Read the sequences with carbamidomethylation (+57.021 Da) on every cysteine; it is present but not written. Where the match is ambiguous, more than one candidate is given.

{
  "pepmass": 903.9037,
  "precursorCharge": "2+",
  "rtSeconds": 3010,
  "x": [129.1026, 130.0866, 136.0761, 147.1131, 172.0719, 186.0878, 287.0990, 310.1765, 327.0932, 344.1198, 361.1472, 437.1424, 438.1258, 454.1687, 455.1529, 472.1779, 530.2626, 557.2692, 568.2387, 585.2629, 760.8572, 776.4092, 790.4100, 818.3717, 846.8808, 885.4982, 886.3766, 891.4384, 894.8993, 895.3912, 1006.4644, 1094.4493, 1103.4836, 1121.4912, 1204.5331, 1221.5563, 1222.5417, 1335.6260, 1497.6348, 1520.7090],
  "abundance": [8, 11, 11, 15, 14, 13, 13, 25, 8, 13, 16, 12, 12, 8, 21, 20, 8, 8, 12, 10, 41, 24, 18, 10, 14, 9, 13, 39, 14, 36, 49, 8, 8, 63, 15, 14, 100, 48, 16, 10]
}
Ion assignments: 147.1131 is y1 +K, 310.1765 is y2 +Y, 776.4092 is y5 +RYF, 891.4384 is y6 +D, 1006.4644 is y7 +D, 1121.4912 is y8 +N[Deamidated], 1222.5417 is y9 +T, 1335.6260 is y10 +I, 1520.7090 is y12 +GQ, 760.8572 is y12++, 818.3717 is y13++ +D, 846.8808 is y14++ +G, 172.0719 is b2 +NG, 287.0990 is b3 +D, 344.1198 is b4 +G, 472.1779 is b5 +Q, 585.2629 is b6 +I, 1497.6348 is b13, 129.1026 is y1-H2O, 130.0866 is y1-NH3, 1103.4836 is y8-H2O, 1204.5331 is y9-H2O, 327.0932 is b4-NH3, 454.1687 is b5-H2O, 455.1529 is b5-NH3, 568.2387 is b6-NH3, 557.2692 is a6, 894.8993 is precursor-H2O++, 895.3912 is precursor-NH3++, 186.0878 is internal GQ, 136.0761 is Imm-Y
Best match: NGDGQITN[Deamidated]DDRYFYK (very strong, 99%)
PTMs: deamidation on N8; Matched intensity: 87%; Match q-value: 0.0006; Measured neutral mass: 1805.793 Da; Residues whose order the peaks leave open: R11-F13

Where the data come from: In terms of species, the sample is from Segatella baroniae B14. Experimental condition: strain: B14; material: cells; medium: M2-B. Peptides were produced with trypsin as the protease. Fragment spectra were generated by HCD and measured on Q Exactive HF.